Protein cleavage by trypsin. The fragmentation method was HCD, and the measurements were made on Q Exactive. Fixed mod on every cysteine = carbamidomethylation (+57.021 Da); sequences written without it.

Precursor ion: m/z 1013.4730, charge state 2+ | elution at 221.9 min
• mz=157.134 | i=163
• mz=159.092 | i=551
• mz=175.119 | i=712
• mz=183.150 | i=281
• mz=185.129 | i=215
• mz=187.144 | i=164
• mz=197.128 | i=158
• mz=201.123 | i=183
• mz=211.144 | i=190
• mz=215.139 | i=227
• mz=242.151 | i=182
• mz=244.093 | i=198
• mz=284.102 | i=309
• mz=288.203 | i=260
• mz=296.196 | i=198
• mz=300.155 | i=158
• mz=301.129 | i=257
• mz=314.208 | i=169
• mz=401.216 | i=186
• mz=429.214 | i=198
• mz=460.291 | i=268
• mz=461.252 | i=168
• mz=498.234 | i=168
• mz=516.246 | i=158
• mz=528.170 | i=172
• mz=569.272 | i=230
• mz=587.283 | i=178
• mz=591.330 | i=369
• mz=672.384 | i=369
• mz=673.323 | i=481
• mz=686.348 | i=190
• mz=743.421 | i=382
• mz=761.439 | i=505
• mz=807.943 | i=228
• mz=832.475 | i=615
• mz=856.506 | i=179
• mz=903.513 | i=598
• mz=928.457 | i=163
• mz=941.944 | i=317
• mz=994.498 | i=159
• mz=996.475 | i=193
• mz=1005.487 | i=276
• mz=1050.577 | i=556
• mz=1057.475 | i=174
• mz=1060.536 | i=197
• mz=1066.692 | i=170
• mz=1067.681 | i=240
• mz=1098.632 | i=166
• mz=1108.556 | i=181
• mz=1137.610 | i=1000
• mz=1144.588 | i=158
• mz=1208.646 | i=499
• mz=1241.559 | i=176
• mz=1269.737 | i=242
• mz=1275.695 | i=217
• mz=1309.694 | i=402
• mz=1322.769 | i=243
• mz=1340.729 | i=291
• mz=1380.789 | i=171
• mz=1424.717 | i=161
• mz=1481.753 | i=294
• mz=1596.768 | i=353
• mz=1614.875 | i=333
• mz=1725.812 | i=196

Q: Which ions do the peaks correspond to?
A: {"175.119": "y1 +R", "288.203": "y2 +I", "460.291": "y4 +AT", "591.330": "y5 +M", "761.439": "y7 +GL", "832.475": "y8 +A", "903.513": "y9 +A", "1050.577": "y10 +F", "1137.610": "y11 +S", "1208.646": "y12 +A", "1309.694": "y13 +T", "1424.717": "y14 +D", "1481.753": "y15 +G", "1596.768": "y16 +D", "1725.812": "y17 +E", "301.129": "b2 +WN", "743.421": "y7-H2O", "284.102": "b2-NH3", "528.170": "b4-NH3", "187.144": "internal TI-CO", "197.128": "internal TI-H2O", "215.139": "internal TI", "242.151": "internal AGL", "244.093": "internal NE", "159.092": "immonium W"}

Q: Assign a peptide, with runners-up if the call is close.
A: WNEDGDTASFAAGLMATIR, probability 0.99

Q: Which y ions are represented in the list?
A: y1, y2, y4, y5, y7, y8, y9, y10, y11, y12, y13, y14, y15, y16 and y17.

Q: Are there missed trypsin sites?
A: Missed sites: 0.

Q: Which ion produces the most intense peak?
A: The peak at m/z 1137.610 is assigned to y11, which represents the last 11 residues (SFAAGLMATIR), charge 1+.

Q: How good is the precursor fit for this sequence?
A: That is an error of +2.6 ppm, since the calculated m/z is 1013.4704.